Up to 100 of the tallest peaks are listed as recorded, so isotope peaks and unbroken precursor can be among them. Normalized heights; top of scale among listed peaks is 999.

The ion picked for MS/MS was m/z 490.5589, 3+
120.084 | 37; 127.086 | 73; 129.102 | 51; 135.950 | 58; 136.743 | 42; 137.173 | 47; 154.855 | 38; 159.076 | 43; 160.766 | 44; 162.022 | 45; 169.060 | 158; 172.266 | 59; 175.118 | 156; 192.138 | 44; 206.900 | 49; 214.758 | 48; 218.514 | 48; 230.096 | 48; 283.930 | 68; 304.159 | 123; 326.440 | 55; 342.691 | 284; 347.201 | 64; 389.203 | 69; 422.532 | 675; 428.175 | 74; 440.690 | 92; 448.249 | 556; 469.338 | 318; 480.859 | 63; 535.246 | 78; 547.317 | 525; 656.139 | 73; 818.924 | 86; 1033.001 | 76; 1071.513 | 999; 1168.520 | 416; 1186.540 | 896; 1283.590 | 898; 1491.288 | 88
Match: EGPDGDNTHVTTAR (firm)
Modifications: none; Calculated monoisotopic mass: 1468.6542 Da; Precursor mass error: +0.4 ppm; Intensity explained: 65%; Order not fixed by the main ion series: E1-G2, G5-T8, T12-A13
Assigned peaks:
159.08: a2
169.06: b2-H2O
175.12: y1
342.69: y6^2+
347.20: y3
448.25: y4
547.32: y5
1071.51: y10
1168.52: y11-H2O
1186.54: y11
1283.59: y12

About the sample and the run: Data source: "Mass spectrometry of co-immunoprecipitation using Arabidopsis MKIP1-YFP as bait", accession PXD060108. The sample material stems from Arabidopsis thaliana. Experimental condition: strain: Col-0; extract: anti-YFP co-immunoprecipitate. The protease used was trypsin. Source instrument: Q Exactive. Where isotope peaks gave a fragment's charge, it was converted to its singly charged m/z.